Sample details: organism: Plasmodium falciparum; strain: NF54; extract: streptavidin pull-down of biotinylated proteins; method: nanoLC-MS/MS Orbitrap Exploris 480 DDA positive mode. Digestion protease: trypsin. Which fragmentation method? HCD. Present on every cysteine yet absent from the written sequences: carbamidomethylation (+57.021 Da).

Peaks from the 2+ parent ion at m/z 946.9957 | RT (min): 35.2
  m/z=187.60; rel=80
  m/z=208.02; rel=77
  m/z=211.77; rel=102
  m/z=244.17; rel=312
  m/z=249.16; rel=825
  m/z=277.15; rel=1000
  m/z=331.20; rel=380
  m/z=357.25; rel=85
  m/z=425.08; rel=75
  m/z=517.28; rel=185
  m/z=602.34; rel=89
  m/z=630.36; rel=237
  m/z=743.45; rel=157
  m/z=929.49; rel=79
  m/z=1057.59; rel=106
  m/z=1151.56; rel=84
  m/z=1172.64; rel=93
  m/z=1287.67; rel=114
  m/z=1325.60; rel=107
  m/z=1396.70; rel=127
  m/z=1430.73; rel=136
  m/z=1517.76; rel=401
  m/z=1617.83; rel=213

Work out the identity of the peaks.
ion	m/z
y2	244.17
y3	331.20
y4	517.28
y5	630.36
y6	743.45
y10	1172.64
y13	1430.73
y14	1517.76
b2	277.15
a2	249.16

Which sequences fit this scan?
1. YLVSGSNDSNIIIWSPK [almost certain]

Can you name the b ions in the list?
b2.

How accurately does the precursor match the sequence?
The error is +4.7 ppm, given a calculated m/z of 946.9913.

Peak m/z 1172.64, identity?
m/z 1172.64 represents y10, namely the last 10 residues (DSNIIIWSPK), charge 1+.